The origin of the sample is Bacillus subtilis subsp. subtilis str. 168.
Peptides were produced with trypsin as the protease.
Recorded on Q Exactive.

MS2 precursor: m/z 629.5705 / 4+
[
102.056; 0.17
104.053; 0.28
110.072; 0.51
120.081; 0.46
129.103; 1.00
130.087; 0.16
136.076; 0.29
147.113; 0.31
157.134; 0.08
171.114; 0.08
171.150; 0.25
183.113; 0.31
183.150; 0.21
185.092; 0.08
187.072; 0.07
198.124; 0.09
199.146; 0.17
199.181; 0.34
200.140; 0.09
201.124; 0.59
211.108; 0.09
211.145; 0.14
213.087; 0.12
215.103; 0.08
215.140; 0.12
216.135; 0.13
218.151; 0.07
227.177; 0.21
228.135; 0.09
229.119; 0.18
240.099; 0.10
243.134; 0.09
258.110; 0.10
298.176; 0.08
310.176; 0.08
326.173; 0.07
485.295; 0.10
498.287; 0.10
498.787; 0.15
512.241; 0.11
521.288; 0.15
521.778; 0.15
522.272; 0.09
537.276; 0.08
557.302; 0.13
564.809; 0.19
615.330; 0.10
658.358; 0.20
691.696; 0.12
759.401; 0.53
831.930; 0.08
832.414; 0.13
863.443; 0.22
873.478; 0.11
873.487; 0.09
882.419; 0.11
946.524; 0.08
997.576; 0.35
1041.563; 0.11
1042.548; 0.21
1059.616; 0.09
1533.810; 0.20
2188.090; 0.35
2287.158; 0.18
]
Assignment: EVVDGGFHINTAFSPAHLYELAK, probability 90%
Precursor error: -0.6 ppm | Bonds covered: 8 of 22 | Source protein: DNA integrity scanning protein DisA (disA, P37573) | Protein's organism: Bacillus subtilis | Residues the ladder does not order: E1-V2, G5-F13, P15-A16, H17-L21
Labelled peaks: a1 (102.056), imm(H) (110.072), imm(F) (120.081), y1-H2O (129.103), y1-NH3 (130.087), imm(Y) (136.076), y1 (147.113), y2-H2O (200.140), a2 (201.124), b2-H2O (211.108), y2 (218.151), b2 (229.119), b3-H2O (310.176), y9²⁺ (521.288), y10²⁺ (564.809), y19³⁺ (691.696), y7 (873.478), y9 (1041.563), y20 (2188.090), y21 (2287.158)